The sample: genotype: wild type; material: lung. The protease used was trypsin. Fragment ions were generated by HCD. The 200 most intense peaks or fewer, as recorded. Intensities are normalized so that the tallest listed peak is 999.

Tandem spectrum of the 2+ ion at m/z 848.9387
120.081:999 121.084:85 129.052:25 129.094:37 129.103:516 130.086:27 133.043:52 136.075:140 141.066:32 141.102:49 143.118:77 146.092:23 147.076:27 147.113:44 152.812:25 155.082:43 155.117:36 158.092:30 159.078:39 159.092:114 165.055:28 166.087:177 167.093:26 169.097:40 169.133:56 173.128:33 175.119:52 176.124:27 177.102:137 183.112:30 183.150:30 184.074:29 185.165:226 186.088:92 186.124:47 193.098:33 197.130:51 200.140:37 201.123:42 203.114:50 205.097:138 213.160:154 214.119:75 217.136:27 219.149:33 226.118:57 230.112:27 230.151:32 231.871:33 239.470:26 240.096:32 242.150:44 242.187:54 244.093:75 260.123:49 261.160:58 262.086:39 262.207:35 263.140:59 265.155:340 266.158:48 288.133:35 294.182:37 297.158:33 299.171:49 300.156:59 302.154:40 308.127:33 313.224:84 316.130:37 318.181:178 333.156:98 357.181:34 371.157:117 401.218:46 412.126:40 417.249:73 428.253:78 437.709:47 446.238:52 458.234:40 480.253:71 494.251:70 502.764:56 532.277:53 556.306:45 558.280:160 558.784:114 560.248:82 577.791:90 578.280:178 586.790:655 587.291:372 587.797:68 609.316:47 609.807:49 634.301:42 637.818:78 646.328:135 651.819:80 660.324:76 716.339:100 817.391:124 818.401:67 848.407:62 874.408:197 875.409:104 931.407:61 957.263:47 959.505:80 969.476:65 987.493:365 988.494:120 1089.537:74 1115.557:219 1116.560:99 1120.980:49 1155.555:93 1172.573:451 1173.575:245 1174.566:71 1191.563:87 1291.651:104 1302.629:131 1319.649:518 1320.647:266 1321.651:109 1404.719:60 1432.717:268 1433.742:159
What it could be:
#1 KLADQC[Carbamidomethyl]TGLQGFLVF (prob. 0.99)
Theoretical neutral mass: 1695.8654 Da
Share of listed intensity explained: 68%
Backbone bonds with an ion: 13 of 14
Termini: one end was not made by the enzyme
Stretches of unproven order: K1-L2
Peaks accounted for:
166.087	y_1
265.155	y_2
242.187	b_2
313.224	b_3
428.253	b_4
556.306	b_5
716.339	b_6
817.391	b_7
874.408	b_8
437.709	b_8^2
987.493	b_9
494.251	b_9^2
1115.557	b_10
558.280	b_10^2
1172.573	b_11
586.790	b_11^2
1319.649	b_12
660.324	b_12^2
1432.717	b_13
969.476	b_9-H2O
1155.555	b_11-NH3
577.791	b_11-H2O^2
578.280	b_11-NH3^2
959.505	a_9
1291.651	a_12
141.066	int(TG-H2O)
158.092	int(QG-CO)
159.078	int(TG)
177.102	int(GF-CO)
185.165	int(LV-CO)
186.088	int(QG)
205.097	int(GF)
213.160	int(LV)
242.150	int(LQ)
244.093	int(DQ)
261.160	int(FL)
262.086	int(C[Carbamidomethyl]T)
299.171	int(GLQ)
300.156	int(LAD)
318.181	int(GFL)
333.156	int(QGF)
417.249	int(GFLV)
446.238	int(LQGF)
120.081	F immonium
133.043	C(cam) immonium
121.084	F immonium 13C
266.158	y_2 13C
558.784	b_10^2 13C
587.291	b_11^2 13C
587.797	b_11^2 13C2
818.401	b_7 13C
875.409	b_8 13C
988.494	b_9 13C
1116.560	b_10 13C
1173.575	b_11 13C
1320.647	b_12 13C
1321.651	b_12 13C2